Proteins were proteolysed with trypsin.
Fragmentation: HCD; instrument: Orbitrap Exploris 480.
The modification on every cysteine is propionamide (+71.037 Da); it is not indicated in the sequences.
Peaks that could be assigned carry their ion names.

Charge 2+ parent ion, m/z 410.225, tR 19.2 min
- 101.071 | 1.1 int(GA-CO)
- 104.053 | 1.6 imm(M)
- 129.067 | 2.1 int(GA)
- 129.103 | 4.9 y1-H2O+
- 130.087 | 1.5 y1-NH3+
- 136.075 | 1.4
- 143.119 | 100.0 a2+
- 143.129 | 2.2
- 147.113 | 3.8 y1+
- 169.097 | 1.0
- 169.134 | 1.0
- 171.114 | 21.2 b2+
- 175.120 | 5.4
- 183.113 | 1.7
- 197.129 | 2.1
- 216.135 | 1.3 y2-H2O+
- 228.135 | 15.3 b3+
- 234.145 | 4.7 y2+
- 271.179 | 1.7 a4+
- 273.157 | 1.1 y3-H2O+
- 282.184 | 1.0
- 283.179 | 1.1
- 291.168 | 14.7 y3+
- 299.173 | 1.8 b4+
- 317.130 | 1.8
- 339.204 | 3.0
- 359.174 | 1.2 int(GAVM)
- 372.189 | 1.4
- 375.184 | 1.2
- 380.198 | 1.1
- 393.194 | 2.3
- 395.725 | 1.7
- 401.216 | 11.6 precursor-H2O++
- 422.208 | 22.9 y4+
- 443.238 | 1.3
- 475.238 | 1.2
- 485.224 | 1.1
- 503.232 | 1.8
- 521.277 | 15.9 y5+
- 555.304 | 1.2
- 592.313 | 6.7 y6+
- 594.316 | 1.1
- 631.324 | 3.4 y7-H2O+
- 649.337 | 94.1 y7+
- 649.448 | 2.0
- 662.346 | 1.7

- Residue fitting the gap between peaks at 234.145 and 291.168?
  The distance between the peaks is 57.023, which fits the residue mass of glycine (G), 57.021.

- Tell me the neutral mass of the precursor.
  818.435 Da = 2 × (m/z − 1.00728).

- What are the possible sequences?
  {"GLGAVMGSK": "99%"}

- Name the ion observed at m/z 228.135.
  Identity of m/z 228.135: b3+ - the first 3 residues (GLG), charge 1+.

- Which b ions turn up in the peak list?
  b2, b3 and b4.

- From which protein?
  Aldehyde ferredoxin oxidoreductase (GFC01_00295, A0A6N7IM43, Desulfofundulus thermobenzoicus), residues 188 to 196; it is shared, with other genes numbering 2.